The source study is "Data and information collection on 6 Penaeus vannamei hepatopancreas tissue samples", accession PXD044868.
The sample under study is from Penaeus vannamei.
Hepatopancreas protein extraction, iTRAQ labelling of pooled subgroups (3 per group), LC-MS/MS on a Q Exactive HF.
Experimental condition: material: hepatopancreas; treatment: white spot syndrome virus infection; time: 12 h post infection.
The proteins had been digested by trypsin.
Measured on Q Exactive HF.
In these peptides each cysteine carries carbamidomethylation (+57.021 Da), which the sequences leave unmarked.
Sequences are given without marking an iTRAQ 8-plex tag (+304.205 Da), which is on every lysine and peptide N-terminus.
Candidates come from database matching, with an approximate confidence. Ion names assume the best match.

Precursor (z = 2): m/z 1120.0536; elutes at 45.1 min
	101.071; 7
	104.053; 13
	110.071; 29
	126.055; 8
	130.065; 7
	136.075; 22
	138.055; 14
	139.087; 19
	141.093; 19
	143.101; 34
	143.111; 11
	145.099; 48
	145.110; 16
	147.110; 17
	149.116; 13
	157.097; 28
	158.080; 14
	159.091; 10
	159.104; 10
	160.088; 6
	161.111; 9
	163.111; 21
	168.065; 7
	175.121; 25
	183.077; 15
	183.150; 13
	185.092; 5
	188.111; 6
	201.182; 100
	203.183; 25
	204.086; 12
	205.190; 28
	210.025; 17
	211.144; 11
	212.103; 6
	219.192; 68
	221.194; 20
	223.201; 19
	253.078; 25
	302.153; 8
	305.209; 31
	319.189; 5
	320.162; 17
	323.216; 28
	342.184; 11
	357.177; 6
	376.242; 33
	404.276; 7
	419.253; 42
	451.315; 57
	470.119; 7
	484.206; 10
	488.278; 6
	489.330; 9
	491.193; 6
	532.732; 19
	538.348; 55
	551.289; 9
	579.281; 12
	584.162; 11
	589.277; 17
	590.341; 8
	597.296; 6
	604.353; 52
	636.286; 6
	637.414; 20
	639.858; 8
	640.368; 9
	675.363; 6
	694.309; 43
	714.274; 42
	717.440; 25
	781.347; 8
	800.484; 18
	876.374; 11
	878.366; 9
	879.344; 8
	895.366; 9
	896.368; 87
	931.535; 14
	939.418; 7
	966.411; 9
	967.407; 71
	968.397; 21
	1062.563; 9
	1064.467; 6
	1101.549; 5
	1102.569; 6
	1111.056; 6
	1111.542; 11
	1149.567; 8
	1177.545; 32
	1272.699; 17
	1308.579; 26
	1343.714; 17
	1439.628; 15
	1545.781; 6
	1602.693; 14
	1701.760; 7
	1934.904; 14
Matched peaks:
ion	m/z
y1 +K	451.315
y2 +S	538.348
y3 +V	637.414
y4 +Y	800.484
y5 +M	931.535
y6 +M	1062.563
y8 +PL	1272.699
y9 +A	1343.714
y11 +SD	1545.781
b1 +N	419.253
b2 +C	579.281
b3 +D	694.309
b4 +S	781.347
b5 +D	896.368
b6 +A	967.407
b7 +P	1064.467
b8 +L	1177.545
b9 +M	1308.579
b10 +M	1439.628
b11 +Y	1602.693
b12 +V	1701.760
b5-H2O	878.366
b5-NH3	879.344
a2	551.289
a6	939.418
prec-H2O²⁺	1111.056
prec-NH3²⁺	1111.542
internal PLM	342.184
internal PLMMY	636.286
M immonium	104.053
Y immonium	136.075
Proposed peptide: NCDSDAPLMMYVSK, 0.99
Formula: C81[13C]14H155N23[15N]2O30S3
Calculated monoisotopic mass: 2238.0944 Da
Explained intensity: 36%
Residues whose order the peaks leave open: none